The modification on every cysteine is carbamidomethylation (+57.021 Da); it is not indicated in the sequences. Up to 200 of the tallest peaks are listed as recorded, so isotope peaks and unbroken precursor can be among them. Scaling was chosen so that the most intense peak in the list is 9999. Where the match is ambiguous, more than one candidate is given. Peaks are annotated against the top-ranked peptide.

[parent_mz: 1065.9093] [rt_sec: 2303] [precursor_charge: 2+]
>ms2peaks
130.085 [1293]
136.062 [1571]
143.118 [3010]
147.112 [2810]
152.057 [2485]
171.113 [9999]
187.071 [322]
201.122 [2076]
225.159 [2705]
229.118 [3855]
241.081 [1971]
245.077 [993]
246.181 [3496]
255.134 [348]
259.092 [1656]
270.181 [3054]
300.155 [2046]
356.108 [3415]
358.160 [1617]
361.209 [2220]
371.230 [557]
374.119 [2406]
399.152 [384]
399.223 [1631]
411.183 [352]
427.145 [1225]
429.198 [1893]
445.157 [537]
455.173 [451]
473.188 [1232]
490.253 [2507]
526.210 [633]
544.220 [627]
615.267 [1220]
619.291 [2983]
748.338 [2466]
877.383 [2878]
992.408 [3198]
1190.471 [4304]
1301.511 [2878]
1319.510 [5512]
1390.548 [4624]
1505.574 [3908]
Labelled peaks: 147.11 (y1 +K) | 246.18 (y2 +V) | 361.21 (y3 +D) | 490.25 (y4 +E) | 619.29 (y5 +E) | 748.34 (y6 +E) | 877.38 (y7 +E) | 992.41 (y8 +D) | 171.11 (b2 +VA) | 270.18 (b3 +V) | 399.22 (b4 +E) | 130.09 (y1-NH3) | 1190.47 (y10-H3PO4) | 1319.51 (y11-H3PO4) | 1390.55 (y12-H3PO4) | 1505.57 (y13-H3PO4) | 143.12 (a2) | 371.23 (a4) | 187.07 (internal DA) | 201.12 (internal VE-CO) | 229.12 (internal VE) | 241.08 (internal EE-H2O) | 245.08 (internal ED) | 259.09 (internal EE) | 300.16 (internal AVE) | 356.11 (internal EED-H2O) | 358.16 (internal VEE) | 374.12 (internal EED) | 429.20 (internal AVEE) | 445.16 (internal EEDA) | 473.19 (internal VEED)
Best candidate: VAVEEDAES(ph)EDEEEEDVK [99%]
Elemental formula: C82H128N19O45P
Theoretical neutral mass: 2129.8049 Da
Cleavages seen: 11 of 17
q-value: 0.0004
Taxon: Homo sapiens
Precursor neutral mass: 2129.804 Da
Cleavage: one end was not made by the enzyme
Order not shown by the fragments: V1-A2, E5-E10

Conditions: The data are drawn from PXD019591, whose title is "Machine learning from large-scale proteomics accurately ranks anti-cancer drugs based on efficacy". The sample analysed here came from Homo sapiens. Sample details: material: cancer cell line. Cleavage enzyme: trypsin. Instrument of acquisition: Q Exactive Plus.